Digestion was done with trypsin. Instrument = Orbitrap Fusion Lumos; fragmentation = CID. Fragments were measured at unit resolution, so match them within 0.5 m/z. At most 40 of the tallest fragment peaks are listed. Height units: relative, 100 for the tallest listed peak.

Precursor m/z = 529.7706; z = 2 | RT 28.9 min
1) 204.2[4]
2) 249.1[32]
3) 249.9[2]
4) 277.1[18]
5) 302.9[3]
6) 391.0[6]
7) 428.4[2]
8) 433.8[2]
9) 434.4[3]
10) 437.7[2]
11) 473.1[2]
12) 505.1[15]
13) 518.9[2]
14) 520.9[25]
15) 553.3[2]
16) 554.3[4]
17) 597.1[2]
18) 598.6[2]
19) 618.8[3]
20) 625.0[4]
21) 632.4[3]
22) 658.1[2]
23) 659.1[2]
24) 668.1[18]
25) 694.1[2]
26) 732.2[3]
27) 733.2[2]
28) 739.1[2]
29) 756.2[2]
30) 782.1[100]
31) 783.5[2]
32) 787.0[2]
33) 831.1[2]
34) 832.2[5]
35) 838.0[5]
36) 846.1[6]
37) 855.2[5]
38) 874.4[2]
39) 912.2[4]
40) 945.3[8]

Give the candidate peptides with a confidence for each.
LYNYAMVGK
Confidence: 99%
Runners-up: none

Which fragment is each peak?
782.1 is y7, 249.1 is a2, 520.9 is precursor-H2O 2+, 277.1 is b2, 668.1 is y6, 505.1 is y5, 945.3 is y8, 391.0 is b3, 855.2 is b7, 554.3 is b4, 625.0 is b5, 912.2 is b8, 302.9 is y3, 739.1 is b6-NH3, 756.2 is b6

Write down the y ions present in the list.
y3, y5, y6, y7 and y8.

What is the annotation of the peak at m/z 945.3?
m/z 945.3 = y8; the last 8 residues (YNYAMVGK), charge 1+.

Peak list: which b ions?
b2, b3, b4, b5, b6, b7 and b8.

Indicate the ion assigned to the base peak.
Assignment for m/z 782.1: y7, i.e. the last 7 residues (NYAMVGK), charge 1+.